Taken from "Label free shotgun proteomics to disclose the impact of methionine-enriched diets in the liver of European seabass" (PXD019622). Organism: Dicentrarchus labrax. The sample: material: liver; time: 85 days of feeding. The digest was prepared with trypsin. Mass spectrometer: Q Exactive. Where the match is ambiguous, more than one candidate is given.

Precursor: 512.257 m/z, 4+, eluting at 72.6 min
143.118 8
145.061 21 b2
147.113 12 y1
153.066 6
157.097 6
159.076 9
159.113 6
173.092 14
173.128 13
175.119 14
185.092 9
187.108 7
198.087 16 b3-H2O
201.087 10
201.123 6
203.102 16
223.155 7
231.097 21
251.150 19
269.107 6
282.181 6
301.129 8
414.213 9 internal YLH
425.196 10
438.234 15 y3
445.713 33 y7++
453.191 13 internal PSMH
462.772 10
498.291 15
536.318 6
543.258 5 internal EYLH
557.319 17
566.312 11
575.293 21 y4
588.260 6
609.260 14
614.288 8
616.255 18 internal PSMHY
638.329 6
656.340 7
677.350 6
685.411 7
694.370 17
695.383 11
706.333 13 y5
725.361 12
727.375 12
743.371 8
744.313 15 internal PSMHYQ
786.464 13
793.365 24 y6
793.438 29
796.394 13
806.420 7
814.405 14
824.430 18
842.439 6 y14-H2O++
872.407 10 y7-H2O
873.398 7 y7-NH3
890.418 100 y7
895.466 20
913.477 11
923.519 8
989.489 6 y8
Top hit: GSAEYLHLSVVPSMHYQK
Match confidence: highly likely
Mods: none
Molecular formula: C92H140N24O27S
Theoretical neutral mass: 2045.0040 Da
Cleavages seen: 8 of 17
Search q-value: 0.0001
Protein's organism: Dicentrarchus labrax